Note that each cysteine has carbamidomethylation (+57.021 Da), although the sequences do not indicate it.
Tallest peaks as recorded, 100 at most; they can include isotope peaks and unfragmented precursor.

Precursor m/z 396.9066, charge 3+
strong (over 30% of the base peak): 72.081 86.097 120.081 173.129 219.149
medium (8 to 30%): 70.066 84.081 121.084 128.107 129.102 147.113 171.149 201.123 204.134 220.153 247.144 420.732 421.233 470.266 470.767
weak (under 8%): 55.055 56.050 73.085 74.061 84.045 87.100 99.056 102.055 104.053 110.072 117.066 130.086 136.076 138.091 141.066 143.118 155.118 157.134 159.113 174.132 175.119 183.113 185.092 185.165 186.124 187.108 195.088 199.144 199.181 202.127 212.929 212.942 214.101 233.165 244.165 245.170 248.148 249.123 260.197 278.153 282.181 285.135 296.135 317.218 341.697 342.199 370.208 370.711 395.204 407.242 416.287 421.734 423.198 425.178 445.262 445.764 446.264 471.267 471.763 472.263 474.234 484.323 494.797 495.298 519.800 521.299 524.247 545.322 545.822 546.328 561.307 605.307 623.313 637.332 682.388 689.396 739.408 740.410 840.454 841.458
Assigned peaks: y1+ (147.113) | y1++ (74.061) | y2+ (278.153) | y5+ (561.307) | y6+ (689.396) | y8++ (445.262) | y9++ (494.797) | y10++ (545.322) | b2+ (201.123) | y1-H2O+ (129.102) | y1-NH3+ (130.086) | b2-H2O+ (183.113) | b3-H2O+ (282.181) | a2+ (173.129) | imm(P) (70.066) | imm(V) (72.081) | imm(K-NH3) (84.081) | imm(L/I) (86.097) | imm(M) (104.053) | imm(V) isotope (73.085) | imm(L/I) isotope (87.100) | a2+ isotope (174.132) | b2+ isotope (202.127) | y8++ isotope (445.764) | y8++ 2nd isotope (446.264) | y9++ isotope (495.298) | y10++ isotope (545.822) | y10++ 2nd isotope (546.328)
First choice: VTVSIKPSVMK (near certain)
Mods: none
Chemical formula: C53H97N13O15S
Calculated mass: 1187.6948 Da
Error: +2.7 ppm
Matched intensity: 44%
Protein match: assimilatory sulfite reductase (NADPH) (CNAG_03168, J9VXI8)
Location: 885-895
Observed mass: 1187.698 Da
Residues whose order the peaks leave open: S4-I5, P7-V9
Probably mixed in: FVVTGHEVIGK [z=3] - y2+ (204.134) | b2+ (247.144) | y3+ (317.218) | y4+ (416.287) | y6+ (682.388) | y7+ (739.408) | y8+ (840.454)

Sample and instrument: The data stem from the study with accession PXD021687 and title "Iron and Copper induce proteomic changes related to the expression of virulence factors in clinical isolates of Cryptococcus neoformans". The analysed material came from Cryptococcus neoformans VNI. Sample conditions: strain: clinical isolate 2807 (VNI); material: cytoplasmic protein extract of yeast cells; medium: minimal medium. For digestion, trypsin was used. Spectra from Q Exactive HF.